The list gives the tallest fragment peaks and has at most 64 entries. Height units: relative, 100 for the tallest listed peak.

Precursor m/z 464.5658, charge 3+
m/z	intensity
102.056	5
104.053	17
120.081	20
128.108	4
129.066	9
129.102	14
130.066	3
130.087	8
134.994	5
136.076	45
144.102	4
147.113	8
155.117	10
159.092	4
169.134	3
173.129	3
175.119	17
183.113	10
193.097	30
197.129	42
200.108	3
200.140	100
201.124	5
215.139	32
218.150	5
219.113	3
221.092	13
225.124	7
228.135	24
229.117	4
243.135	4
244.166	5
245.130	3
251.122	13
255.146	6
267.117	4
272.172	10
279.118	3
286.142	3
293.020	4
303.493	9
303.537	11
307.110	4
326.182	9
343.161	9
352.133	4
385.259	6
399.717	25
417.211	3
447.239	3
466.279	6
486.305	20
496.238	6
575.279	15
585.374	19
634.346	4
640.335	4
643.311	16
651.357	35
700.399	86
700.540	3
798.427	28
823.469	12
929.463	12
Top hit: EIGYMFGQYKR (99%)
Modified residues: none
Molecular formula: C64H94N16O17S
Monoisotopic mass: 1390.6704 Da
Precursor error: +3.7 ppm
Intensity explained: 33%
Bonds covered: 6 of 10
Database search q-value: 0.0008
Protein match: Glutamate dehydrogenase (DFP98_12724, A0A3D9IMD8)
Protein positions: 183-193
Observed mass: 1390.676 Da
Peak assignments:
- 102.06: a1
- 104.05: M immonium
- 120.08: F immonium
- 136.08: Y immonium
- 175.12: y1
- 215.14: a2
- 225.12: b2-H2O
- 243.14: b2
- 326.18: y5++
- 352.13: internal GYM
- 399.72: y6++
- 466.28: y3
- 575.28: y9++
- 651.36: y5
- 798.43: y6
- 929.46: y7
Probably mixed in: NIDVTIPR, charge 2, m/z 464.27; its peaks: b2 228.14, y2 272.17, b3 343.16, y3 385.26, y4 486.31, y5 585.37, y6 700.40

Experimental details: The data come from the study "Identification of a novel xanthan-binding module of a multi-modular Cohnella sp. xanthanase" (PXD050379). The biological source of the sample is Cohnella sp. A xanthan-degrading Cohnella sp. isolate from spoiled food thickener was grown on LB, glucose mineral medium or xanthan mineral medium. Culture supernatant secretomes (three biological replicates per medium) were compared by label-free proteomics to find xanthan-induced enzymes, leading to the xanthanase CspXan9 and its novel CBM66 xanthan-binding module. Experimental condition: strain: 56 VKM B-36720; genome: JAZDQE000000000; material: culture supernatant (secretome); extract: in-gel tryptic digest. Digestion enzyme: trypsin. Run on Q Exactive HF, fragmented with HCD.